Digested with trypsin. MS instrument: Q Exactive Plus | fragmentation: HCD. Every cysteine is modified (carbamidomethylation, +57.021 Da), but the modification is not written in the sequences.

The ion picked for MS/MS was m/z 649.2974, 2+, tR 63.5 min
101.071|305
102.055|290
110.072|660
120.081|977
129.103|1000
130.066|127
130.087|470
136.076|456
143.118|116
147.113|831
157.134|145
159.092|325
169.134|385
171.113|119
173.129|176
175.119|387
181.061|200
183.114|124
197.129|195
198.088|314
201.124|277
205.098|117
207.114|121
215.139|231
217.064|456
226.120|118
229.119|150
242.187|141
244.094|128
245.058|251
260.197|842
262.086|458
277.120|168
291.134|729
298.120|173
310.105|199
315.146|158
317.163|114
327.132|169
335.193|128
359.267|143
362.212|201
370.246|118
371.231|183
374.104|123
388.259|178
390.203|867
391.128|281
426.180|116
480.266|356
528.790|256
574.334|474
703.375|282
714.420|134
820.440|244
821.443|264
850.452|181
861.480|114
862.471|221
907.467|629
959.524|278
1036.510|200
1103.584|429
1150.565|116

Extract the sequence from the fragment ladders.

Precursor m/z = 649.2974, charge = 2+, neutral mass = 1296.580 Da.

Here is the y series, read from the C-terminus and starting from water plus a proton (19.018):
y1 147.113: +128.095 = K
y2 260.197: +113.084 = L/I
y3 388.259: +128.062 = Q
y4 574.334: +186.075 = W
y5 703.375: +129.041 = E
y6 850.452: +147.077 = F
y7 907.467: +57.015 = G
y8 1036.510: +129.043 = E
Step from the last y ion to MH+: 261.08 = a gap that fits C(+57.02) + T, or M(+15.99) + N (order open)

b ladder, starting at 1.007 for a proton, read from the N-terminus:
b2 262.086: +261.079 = a gap that fits C(+57.02) + T, or M(+15.99) + N (order open)
b3 391.128: +129.042 = E

Combined: <gap 261.079>EGFEWQLK. These steps give only the mass of each gap. Each L may be isoleucine.

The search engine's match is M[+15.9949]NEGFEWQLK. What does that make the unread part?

Gap 261.079 -> M[+15.9949]N (261.078)
The peptide's calculated mass is 1296.581 Da.

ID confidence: confident, 99%
Peaks accounted for: 147.113 y1 +K, 260.197 y2 +L, 388.259 y3 +Q, 574.334 y4 +W, 703.375 y5 +E, 850.452 y6 +F, 907.467 y7 +G, 1036.510 y8 +E, 262.086 b2 +M[+15.9949]N, 391.128 b3 +E, 129.103 y1-18, 130.087 y1-17, 242.187 y2-18, 370.246 y3-18, 371.231 y3-17, 198.088 b2-64, 245.058 b2-17, 327.132 b3-64, 374.104 b3-17, 101.071 immonium Q, 102.055 immonium E, 120.081 immonium F, 159.092 immonium W